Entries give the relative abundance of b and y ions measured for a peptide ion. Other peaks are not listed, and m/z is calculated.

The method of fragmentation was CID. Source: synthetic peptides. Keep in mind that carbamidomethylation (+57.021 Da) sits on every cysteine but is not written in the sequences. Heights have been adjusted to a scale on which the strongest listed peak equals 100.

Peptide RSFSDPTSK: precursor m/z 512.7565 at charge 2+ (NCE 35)
147.1128 = 1 y1; 234.1448 = 4 y2; 244.1404 = 1 b2; 274.1397 = 1 y5^2; 297.1375 = 1 b5^2; 335.1925 = 1 y3
391.1900 = 1 y7^2; 391.2088 = 1 b3; 396.1878 = 2 b7^2; 432.2453 = 72 y4; 434.7060 = 1 y8^2; 478.2408 = 1 b4
547.2722 = 1 y5; 593.2678 = 100 b5; 634.3043 = 1 y6; 690.3206 = 1 b6; 781.3727 = 1 y7; 791.3682 = 3 b7
868.4047 = 1 y8; 878.4003 = 3 b8

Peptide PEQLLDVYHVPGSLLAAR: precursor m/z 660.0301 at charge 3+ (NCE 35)
227.1026 = 4 b2; 246.1561 = 1 y2; 272.1843 = 1 y5^2; 317.1932 = 1 y3; 344.2110 = 1 y7^2; 355.1612 = 6 b3
392.7374 = 5 y8^2; 430.2773 = 1 y4; 442.2716 = 1 y9^2; 468.2453 = 5 b4; 510.8011 = 4 y10^2; 543.3613 = 2 y5
548.2771 = 71 b9^2; 581.3293 = 5 b5; 592.3328 = 3 y11^2; 597.8113 = 60 b10^2; 630.3933 = 1 y6; 641.8669 = 17 y12^2
646.3377 = 1 b11^2; 674.8484 = 1 b12^2; 687.4148 = 3 y7; 696.3563 = 6 b6; 699.3804 = 11 y13^2; 718.3644 = 1 b13^2
755.9225 = 14 y14^2; 774.9065 = 1 b14^2; 784.4676 = 100 y8; 795.4247 = 2 b7; 812.4645 = 16 y15^2; 831.4485 = 1 b15^2
876.4938 = 27 y16^2; 883.5359 = 8 y9; 902.4856 = 1 b17^2; 941.0151 = 6 y17^2; 958.4880 = 7 b8; 1020.5949 = 2 y10
1095.5470 = 4 b9; 1183.6582 = 1 y11; 1194.6154 = 3 b10; 1282.7267 = 1 y12; 1348.6896 = 1 b12; 1397.7535 = 1 y13
1435.7216 = 1 b13; 1510.8376 = 1 y14

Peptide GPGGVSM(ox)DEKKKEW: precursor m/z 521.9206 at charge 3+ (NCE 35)
155.0815 = 2 b2; 205.0972 = 1 y1; 212.1030 = 2 b3; 269.1244 = 2 b4; 295.6685 = 1 y4^2; 334.1397 = 1 y2
359.7159 = 2 y5^2; 368.1928 = 8 b5; 424.2372 = 5 y6^2; 455.2249 = 1 b6; 462.2347 = 1 y3; 481.7507 = 3 y7^2
487.7160 = 1 b10^2; 551.7635 = 1 b11^2; 555.2684 = 2 y8^2; 590.3297 = 3 y4; 598.7844 = 33 y9^2; 602.2603 = 1 b7
615.8110 = 2 b12^2; 648.3187 = 11 y10^2; 676.8294 = 14 y11^2; 680.3323 = 3 b13^2; 705.3401 = 100 y12^2; 717.2872 = 3 b8
718.4246 = 2 y5; 753.8665 = 1 y13^2; 846.3298 = 1 b9; 847.4672 = 1 y6; 962.4942 = 1 y7; 974.4247 = 1 b10
1102.5198 = 1 b11; 1109.5295 = 1 y8

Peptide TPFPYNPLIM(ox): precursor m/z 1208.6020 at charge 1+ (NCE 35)
346.1761 = 1 b3; 392.2214 = 1 y3; 443.2289 = 1 b4; 489.2741 = 30 y4; 603.3171 = 7 y5; 606.2922 = 4 b5
720.3351 = 30 b6; 766.3804 = 1 y6; 817.3879 = 4 b7; 863.4332 = 36 y7; 930.4720 = 20 b8; 1010.5016 = 27 y8
1043.5560 = 100 b9; 1107.5543 = 3 y9

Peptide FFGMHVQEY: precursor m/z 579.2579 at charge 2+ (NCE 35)
182.0812 = 21 y1; 295.1441 = 26 b2; 311.1237 = 13 y2; 338.1585 = 1 y5^2; 352.1656 = 9 b3; 360.1703 = 1 b6^2
424.1996 = 4 b7^2; 432.1895 = 1 y7^2; 439.1823 = 7 y3; 483.2061 = 3 b4; 488.7209 = 47 b8^2; 505.7237 = 6 y8^2
538.2507 = 4 y4; 620.2650 = 10 b5; 675.3097 = 8 y5; 719.3334 = 22 b6; 806.3502 = 3 y6; 847.3920 = 100 b7
863.3716 = 100 y7; 976.4346 = 67 b8; 1010.4400 = 5 y8

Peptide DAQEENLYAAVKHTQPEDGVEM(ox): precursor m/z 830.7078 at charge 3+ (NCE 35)
295.0958 = 5 y2; 315.1299 = 3 b3; 394.1642 = 1 y3; 444.1725 = 2 b4; 451.1857 = 3 y4; 566.2126 = 2 y5
573.2151 = 3 b5; 579.7402 = 2 y10^2; 687.2580 = 4 b6; 693.3219 = 3 y12^2; 695.2552 = 3 y6; 728.8405 = 5 y13^2
735.3546 = 3 b13^2; 764.3590 = 11 y14^2; 785.8784 = 6 b14^2; 792.3080 = 31 y7; 800.3421 = 8 b7; 845.8907 = 8 y15^2
849.9077 = 12 b15^2; 898.4341 = 1 b16^2; 902.4327 = 8 y16^2; 920.3666 = 2 y8; 959.4542 = 22 y17^2; 962.9554 = 9 b17^2
963.4054 = 9 b8; 1020.4689 = 10 b18^2; 1021.4142 = 5 y9; 1023.9755 = 41 y18^2; 1034.4425 = 2 b9; 1048.9796 = 2 b19^2
1088.4968 = 81 y19^2; 1098.5138 = 51 b20^2; 1105.4796 = 5 b10; 1152.5261 = 20 y20^2; 1158.4731 = 1 y10; 1163.0352 = 100 b21^2
1188.0447 = 1 y21^2; 1204.5481 = 4 b11; 1286.5681 = 1 y11; 1332.6431 = 1 b12; 1385.6366 = 1 y12; 1456.6737 = 1 y13
1570.7496 = 1 b14; 1698.8082 = 1 b15